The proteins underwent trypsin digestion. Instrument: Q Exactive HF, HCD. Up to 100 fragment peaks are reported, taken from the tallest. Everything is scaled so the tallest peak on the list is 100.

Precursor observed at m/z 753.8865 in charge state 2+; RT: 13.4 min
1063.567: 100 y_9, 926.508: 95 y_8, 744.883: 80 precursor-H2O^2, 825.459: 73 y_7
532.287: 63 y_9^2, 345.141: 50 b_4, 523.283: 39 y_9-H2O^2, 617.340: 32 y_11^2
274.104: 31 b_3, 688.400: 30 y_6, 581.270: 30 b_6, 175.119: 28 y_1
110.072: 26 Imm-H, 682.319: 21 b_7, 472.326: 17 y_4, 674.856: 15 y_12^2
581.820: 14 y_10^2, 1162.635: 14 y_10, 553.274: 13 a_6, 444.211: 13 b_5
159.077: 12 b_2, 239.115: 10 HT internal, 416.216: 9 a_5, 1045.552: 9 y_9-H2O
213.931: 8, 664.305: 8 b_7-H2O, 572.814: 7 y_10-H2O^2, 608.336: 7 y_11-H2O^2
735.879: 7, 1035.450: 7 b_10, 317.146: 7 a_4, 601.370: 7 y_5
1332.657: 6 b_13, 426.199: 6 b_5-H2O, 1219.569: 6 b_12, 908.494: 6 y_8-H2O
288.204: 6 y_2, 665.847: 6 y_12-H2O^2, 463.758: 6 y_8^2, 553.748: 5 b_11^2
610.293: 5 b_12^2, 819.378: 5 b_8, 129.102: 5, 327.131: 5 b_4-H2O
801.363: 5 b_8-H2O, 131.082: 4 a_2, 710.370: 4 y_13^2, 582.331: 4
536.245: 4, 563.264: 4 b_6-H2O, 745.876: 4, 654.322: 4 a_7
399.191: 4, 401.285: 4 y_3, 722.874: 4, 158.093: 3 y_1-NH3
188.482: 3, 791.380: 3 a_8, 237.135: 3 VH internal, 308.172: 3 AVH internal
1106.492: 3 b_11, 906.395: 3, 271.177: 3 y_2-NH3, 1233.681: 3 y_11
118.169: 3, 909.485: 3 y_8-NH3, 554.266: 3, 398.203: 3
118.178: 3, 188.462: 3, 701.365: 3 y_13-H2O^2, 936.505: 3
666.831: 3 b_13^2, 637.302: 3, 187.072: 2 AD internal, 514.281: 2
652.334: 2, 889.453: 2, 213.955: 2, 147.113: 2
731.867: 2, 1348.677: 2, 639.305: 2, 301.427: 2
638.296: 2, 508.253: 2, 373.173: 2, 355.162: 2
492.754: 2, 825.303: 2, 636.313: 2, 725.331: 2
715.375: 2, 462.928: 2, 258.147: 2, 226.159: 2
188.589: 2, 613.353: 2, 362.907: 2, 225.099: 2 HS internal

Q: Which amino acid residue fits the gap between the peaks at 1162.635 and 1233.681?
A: The distance between the peaks is 71.046, which fits the residue mass of alanine (A), 71.037.

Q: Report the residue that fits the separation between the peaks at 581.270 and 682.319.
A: Between the peaks lies a gap of 101.049, matching threonine (T), for which the residue mass is 101.048.

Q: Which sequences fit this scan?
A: SADAVHTHSEALLR
Conf.: 0.99
Close rivals: nothing close

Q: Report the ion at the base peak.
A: m/z 1063.567, ion y_9, the last 9 residues (HTHSEALLR), charge 1+.

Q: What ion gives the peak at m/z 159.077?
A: You are looking at b_2 at m/z 159.077, which corresponds to the first 2 residues (SA), charge 1+.